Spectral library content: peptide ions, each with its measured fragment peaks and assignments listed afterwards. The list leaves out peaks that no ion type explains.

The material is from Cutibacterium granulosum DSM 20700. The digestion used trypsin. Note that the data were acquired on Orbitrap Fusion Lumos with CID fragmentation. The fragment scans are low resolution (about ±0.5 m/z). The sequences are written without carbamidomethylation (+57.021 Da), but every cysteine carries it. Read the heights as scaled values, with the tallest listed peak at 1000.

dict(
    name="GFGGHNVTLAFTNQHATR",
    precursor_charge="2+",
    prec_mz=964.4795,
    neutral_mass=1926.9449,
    mz=np.array([456.29, 484.40, 553.20, 570.32, 612.42, 641.25, 651.40, 652.38, 669.32, 726.31, 770.37, 827.50, 828.33, 862.57, 865.48, 883.48, 884.57, 954.59, 955.49, 974.54, 975.48, 1045.59, 1046.53, 1101.65, 1158.66, 1159.65, 1259.70, 1260.66, 1358.73, 1427.81, 1472.83, 1473.94]),
    intensity=np.array([96, 90, 88, 224, 162, 98, 105, 219, 327, 240, 117, 361, 145, 170, 142, 388, 92, 307, 406, 571, 131, 1000, 233, 183, 335, 123, 898, 409, 254, 84, 212, 127]),
    ion=["b5", "y4", "b6-NH3", "b6", "y5", "a7", "b7-H2O", "b7-NH3", "b7", "y6", "b8", "y7", "y7 isotope", "y16(2+)", "b9-H2O", "b9", "b9 isotope", "b10", "precursor-H2O(2+)", "y8", "y8 isotope", "y9", "y9 isotope", "b11", "y10", "y10 isotope", "y11", "y11 isotope", "y12", "b14-NH3", "y13", "y13 isotope"]
)
Probability: 0.99

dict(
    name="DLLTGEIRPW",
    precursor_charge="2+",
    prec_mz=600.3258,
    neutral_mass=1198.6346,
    mz=np.array([201.13, 205.10, 229.15, 302.20, 342.25, 415.34, 425.25, 443.23, 444.24, 458.25, 459.21, 482.34, 486.47, 500.24, 571.33, 572.41, 591.57, 611.38, 629.35, 630.32, 700.41, 701.37, 724.44, 742.44, 743.42, 757.47, 758.41, 858.50, 859.52, 898.57, 899.57, 971.62, 972.60]),
    intensity=np.array([155, 23, 228, 768, 263, 21, 58, 362, 75, 333, 36, 69, 185, 44, 251, 71, 482, 37, 182, 29, 111, 30, 38, 272, 79, 564, 235, 601, 277, 1000, 329, 99, 59]),
    ion=["a2", "y1", "b2", "y2", "b3", "a4", "b4-H2O", "b4", "b4 isotope", "y3", "y3 isotope", "b5-H2O", "y8(2+)", "b5", "y4", "y4 isotope", "precursor-H2O(2+)", "b6-H2O", "b6", "b6 isotope", "y5", "y5 isotope", "b7-H2O", "b7", "b7 isotope", "y6", "y6 isotope", "y7", "y7 isotope", "b8", "b8 isotope", "y8", "y8 isotope"]
)
Probability: 0.99